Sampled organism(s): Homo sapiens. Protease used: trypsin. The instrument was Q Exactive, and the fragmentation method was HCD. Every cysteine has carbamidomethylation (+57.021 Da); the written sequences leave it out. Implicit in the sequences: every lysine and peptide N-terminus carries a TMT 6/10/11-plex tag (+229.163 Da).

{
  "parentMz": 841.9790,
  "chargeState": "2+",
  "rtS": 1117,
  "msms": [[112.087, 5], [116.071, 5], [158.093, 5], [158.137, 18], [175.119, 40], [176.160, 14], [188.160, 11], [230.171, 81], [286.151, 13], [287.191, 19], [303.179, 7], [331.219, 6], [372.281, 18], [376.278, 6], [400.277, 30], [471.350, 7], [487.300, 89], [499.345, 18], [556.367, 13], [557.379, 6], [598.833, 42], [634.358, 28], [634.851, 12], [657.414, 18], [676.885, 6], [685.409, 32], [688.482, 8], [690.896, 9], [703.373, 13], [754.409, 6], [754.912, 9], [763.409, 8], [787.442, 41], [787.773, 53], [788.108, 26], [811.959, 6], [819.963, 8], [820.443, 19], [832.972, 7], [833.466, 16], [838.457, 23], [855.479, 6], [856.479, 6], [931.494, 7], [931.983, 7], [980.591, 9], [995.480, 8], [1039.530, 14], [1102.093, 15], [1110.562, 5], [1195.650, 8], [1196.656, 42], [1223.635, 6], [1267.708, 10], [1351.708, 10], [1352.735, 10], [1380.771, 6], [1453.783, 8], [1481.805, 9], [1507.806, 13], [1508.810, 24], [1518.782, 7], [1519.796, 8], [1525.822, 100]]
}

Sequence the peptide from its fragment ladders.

Given a precursor m/z of 841.9790 and a charge of 2+, the neutral mass equals 1681.943 Da.

Reading the y ions from the C-terminus, with water plus a proton (19.018) as the start:
y1 175.119: +156.101 = R
y2 303.179: +128.060 = Q
y4 487.300: +184.121 = a gap consistent with A + L/I
y6 703.373: +216.073 = a gap consistent with D + T, or E + S
y8 995.480: +292.107 = a gap consistent with E + Y
y9 1352.735: +357.255 = K(+229.16)
From the final y ion to the whole peptide (MH+): 330.22 = T with the terminal +229.16

The b ions, taken from the N-terminus, build up from a proton (1.007):
b1 331.219: +330.212 = T with the terminal +229.16
b2 688.482: +357.263 = K(+229.16)
b4 980.591: +292.109 = a gap consistent with E + Y
b6 1196.656: +216.065 = a gap consistent with D + T, or E + S
b7 1267.708: +71.052 = A
Remainder from the last b ion to MH+ minus water: 397.23 = a stretch that the mass alone does not identify

Between the cleavages of b 1267.708 and y 303.179, by the precursor mass: 113.07 = L/I

Putting the steps together: TK<gap 292.109><gap 216.065>ALQR. This is not a full sequence. L = Leu or Ile.

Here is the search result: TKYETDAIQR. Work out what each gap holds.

The gap of 292.109 is YE, calculated 292.106.
The gap of 216.065 is TD, calculated 216.075.
Its calculated mass is 1681.940 Da, and the precursor gives 1681.943.

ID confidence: 99%
Ions assigned: 175.119 = y1 | 303.179 = y2 | 487.300 = y4 | 703.373 = y6 | 995.480 = y8 | 1352.735 = y9 | 676.885 = y9++ | 331.219 = b1 | 688.482 = b2 | 980.591 = b4 | 1196.656 = b6 | 598.833 = b6++ | 1267.708 = b7 | 634.358 = b7++ | 1380.771 = b8 | 690.896 = b8++ | 1508.810 = b9 | 754.912 = b9++ | 158.093 = y1-NH3 | 286.151 = y2-NH3 | 832.972 = parent-H2O++ | 833.466 = parent-NH3++ | 112.087 = immonium R-NH3 | 230.171 = cleaved tag